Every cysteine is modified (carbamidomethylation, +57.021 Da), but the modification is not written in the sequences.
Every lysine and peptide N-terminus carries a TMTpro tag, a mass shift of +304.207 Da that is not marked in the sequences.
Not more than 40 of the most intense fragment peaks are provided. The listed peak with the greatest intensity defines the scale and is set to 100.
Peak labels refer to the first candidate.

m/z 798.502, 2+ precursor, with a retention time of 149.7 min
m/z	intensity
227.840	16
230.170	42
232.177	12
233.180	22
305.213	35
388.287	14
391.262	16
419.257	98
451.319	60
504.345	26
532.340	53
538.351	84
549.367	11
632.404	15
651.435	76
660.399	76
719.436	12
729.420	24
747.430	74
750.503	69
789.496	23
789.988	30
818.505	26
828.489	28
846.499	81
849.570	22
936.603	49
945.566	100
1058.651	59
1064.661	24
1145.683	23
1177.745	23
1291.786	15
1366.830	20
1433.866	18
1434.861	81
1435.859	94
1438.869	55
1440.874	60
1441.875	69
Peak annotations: 451.319 [y1 +K]; 538.351 [y2 +S]; 651.435 [y3 +L]; 750.503 [y4 +V]; 849.570 [y5 +V]; 936.603 [y6 +S]; 1064.661 [y7 +Q]; 1177.745 [y8 +L]; 419.257 [b1 +N]; 532.340 [b2 +L]; 660.399 [b3 +Q]; 747.430 [b4 +S]; 846.499 [b5 +V]; 945.566 [b6 +V]; 1058.651 [b7 +L]; 1145.683 [b8 +S]; 729.420 [b4-H2O]; 828.489 [b5-H2O]; 391.262 [a1]; 504.345 [a2]; 632.404 [a3]; 719.436 [a4]; 818.505 [a5]; 789.496 [parent-H2O^2]; 789.988 [parent-NH3^2]; 305.213 [intact tag]
Top candidate: NLQSVVLSK (high, 99%)
Chemical formula: C59[13C]14H128N14[15N]4O20
Theoretical neutral mass: 1594.9903 Da
Protein match: DNA mismatch repair protein Msh2 (MSH2, P43246)
Order not fixed by the main ion series: none

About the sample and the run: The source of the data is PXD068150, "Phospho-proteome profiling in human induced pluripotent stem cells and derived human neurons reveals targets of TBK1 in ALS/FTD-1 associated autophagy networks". The sample was obtained from Homo sapiens. Conditions of this sample: method: TMTpro 18-plex, Orbitrap HCD MS2. The protein sample was treated with trypsin for digestion. The fragments were produced by HCD.